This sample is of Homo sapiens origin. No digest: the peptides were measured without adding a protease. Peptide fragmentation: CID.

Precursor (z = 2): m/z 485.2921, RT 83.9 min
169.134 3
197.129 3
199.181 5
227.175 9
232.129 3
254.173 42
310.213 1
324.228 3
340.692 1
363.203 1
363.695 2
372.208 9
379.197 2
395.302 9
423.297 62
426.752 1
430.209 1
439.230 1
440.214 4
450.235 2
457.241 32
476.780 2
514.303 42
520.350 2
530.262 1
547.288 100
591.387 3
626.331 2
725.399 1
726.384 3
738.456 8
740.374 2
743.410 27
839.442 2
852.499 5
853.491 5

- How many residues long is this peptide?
  It contains 9 residues.

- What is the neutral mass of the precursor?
  The m/z less the proton mass (1.00728), all multiplied by 2, is 968.570 Da.

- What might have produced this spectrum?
  ILPVPAFNV (prob. 0.99)

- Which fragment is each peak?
  internal-PV-CO = 169.13, internal-PV = 197.13, a2 = 199.18, b2 = 227.18, y2 = 232.13, internal-LPV = 310.21, b3 = 324.23, y3 = 379.20, a4 = 395.30, b4 = 423.30, internal-PAFN = 430.21, y4 = 450.24, parent-NH3^2 = 476.78, b5 = 520.35, y5-NH3 = 530.26, y5 = 547.29, b6 = 591.39, internal-PVPAFN = 626.33, y7-NH3 = 726.38, b7 = 738.46, y7 = 743.41, b8 = 852.50

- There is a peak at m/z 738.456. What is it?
  m/z 738.456 corresponds to b7, i.e. the first 7 residues (ILPVPAF), charge 1+.

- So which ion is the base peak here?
  m/z 547.288 = y5; the last 5 residues (PAFNV), charge 1+.

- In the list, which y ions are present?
  y2, y3, y4, y5 and y7.

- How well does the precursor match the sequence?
  The error is +0.1 ppm, given a calculated m/z of 485.2920.